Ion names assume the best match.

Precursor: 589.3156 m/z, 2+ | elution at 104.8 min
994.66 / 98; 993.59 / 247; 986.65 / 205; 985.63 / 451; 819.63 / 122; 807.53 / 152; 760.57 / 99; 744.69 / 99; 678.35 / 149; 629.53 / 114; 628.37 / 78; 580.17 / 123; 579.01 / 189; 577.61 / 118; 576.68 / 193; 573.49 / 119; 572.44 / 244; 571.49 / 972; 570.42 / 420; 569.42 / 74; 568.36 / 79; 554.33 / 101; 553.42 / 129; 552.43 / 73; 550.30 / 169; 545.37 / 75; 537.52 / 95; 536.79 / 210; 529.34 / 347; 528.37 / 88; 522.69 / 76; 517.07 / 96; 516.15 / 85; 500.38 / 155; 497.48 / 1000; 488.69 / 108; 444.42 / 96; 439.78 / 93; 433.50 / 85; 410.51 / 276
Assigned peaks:
550.30 → y5
678.35 → y6 +K
807.53 → y7 +E
993.59 → y8 +W
497.48 → y8^2+
500.38 → b4
628.37 → b5 +K
985.63 → b8 +PFI
986.65 → b8 13C
994.66 → y8 13C
Possible peptides:
1. ALWEKPFISS: confident
Mods: none; Chemical formula: C57H84N12O15; Mass error: -1.1 ppm; Explained intensity: 35%; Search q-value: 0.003; Source protein: Kallistatin (SERPINA4, P29622); Residues: 217-226; Peptide ends: one end was not made by the enzyme

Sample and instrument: The biological material was derived from Homo sapiens. Sample conditions: material: carotid atherosclerotic plaque tissue; clinical group: carotid atherosclerosis; method: SDS-PAGE in-gel tryptic digest, label-free LC-MS/MS; fraction: gel band 2. Cleavage enzyme: trypsin. Dissociation method: CID. Low-resolution MS/MS; allow 0.5 m/z on fragment masses.